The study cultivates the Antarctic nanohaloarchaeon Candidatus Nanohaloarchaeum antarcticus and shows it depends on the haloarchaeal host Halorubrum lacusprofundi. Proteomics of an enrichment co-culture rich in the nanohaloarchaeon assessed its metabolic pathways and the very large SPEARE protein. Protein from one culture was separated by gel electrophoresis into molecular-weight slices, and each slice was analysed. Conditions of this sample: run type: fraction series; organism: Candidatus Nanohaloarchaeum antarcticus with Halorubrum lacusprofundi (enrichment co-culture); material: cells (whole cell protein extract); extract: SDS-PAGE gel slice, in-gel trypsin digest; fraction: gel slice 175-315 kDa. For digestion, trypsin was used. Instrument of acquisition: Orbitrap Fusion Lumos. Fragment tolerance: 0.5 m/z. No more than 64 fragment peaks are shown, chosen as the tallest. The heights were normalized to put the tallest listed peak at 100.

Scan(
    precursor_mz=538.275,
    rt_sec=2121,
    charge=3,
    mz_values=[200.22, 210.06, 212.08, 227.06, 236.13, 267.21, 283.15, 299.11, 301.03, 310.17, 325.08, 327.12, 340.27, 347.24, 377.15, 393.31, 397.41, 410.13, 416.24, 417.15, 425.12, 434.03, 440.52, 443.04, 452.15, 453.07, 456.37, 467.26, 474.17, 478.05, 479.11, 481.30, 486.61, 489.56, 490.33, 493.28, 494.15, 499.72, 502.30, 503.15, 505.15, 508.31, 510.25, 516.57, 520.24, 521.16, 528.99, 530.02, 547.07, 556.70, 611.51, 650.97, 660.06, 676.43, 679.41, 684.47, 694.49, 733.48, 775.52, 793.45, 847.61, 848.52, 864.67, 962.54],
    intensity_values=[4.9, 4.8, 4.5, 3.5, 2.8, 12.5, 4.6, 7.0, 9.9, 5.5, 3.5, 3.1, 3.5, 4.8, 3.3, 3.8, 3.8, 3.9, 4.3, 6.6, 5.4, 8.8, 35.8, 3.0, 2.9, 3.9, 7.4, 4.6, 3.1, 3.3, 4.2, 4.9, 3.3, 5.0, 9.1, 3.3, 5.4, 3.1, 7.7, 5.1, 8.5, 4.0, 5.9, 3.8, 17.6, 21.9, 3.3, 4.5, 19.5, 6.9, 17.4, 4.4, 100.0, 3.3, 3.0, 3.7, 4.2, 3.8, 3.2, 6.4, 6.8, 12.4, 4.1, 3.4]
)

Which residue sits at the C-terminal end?
R, that is, arginine.

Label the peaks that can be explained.
y7^2+ 434.03, y8^2+ +I 490.33, y9^2+ +L 547.07, y10^2+ +E 611.51, y11^2+ +P 660.06, y11^3+ 440.52, y12^2+ +F 733.48, b4 521.16, a2 267.21

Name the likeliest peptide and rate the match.
FFPELIGEYERGR
Confidence: very strong
Lower-ranked matches: -